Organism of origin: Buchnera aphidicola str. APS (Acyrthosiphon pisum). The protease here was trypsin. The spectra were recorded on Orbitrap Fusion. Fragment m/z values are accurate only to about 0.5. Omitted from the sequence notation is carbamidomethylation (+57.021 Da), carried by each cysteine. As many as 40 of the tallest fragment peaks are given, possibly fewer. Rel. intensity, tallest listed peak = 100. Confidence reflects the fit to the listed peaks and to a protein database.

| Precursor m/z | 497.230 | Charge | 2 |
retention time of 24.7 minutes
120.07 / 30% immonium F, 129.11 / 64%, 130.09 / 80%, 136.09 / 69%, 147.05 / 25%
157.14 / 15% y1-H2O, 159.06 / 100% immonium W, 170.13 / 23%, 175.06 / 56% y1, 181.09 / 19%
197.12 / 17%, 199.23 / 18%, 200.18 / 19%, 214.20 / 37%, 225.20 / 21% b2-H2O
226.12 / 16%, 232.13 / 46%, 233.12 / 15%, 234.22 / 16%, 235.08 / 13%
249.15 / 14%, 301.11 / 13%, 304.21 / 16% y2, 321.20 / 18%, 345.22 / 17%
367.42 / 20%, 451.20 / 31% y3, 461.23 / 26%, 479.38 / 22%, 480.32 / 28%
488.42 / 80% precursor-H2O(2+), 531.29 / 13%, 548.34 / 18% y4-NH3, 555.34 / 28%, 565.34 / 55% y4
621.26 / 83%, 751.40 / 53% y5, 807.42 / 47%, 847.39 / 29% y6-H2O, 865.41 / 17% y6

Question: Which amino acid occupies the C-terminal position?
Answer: Residue: arginine (R).

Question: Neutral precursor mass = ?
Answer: 992.445 Da, from (m/z − 1.00728) × 2.

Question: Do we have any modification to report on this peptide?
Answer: No modification to report.

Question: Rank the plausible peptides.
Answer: QNWNFER
Estimated probability: 0.99
Other contenders: -